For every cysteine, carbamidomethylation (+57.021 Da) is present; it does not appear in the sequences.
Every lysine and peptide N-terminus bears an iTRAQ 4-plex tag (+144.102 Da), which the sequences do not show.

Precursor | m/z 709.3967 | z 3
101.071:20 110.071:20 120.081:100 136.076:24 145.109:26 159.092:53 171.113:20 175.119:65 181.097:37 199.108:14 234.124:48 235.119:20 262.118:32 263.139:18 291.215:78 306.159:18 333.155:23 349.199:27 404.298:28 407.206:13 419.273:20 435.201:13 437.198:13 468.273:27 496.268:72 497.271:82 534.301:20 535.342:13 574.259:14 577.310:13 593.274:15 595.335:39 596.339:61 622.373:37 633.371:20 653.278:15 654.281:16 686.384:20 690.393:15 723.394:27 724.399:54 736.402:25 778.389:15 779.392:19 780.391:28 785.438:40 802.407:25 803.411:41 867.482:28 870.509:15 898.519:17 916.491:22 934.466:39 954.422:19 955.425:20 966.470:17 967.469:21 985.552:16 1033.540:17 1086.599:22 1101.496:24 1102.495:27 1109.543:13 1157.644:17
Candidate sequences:
1) FDLGLEDVLIPHVDAGK, probability 0.99
Modifications: only the fixed ones
Molecular formula: C92[13C]6H156N22[15N]2O28
Error: +0.9 ppm
Backbone bonds with an ion: 10 of 16
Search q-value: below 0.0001
Measured neutral mass: 2125.168 Da
Stretches of unproven order: F1-D2, L3-G4, E6-D7, P11-H12, A15-G16
Peak labels:
immonium H 110.071
immonium F 120.081
cleaved tag 145.109
y1 291.215
b2 407.206
y3 419.273
y4 534.301
b4 577.310
y5 633.371
b5 690.393
y7 867.482
b7 934.466
b8 1033.540

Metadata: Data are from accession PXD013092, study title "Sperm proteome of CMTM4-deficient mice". Species: Mus musculus. Recorded for this sample: material: sperm; itraq mix: Cmtm4 knockout and wild type. Digested with trypsin. MS instrument: Q Exactive.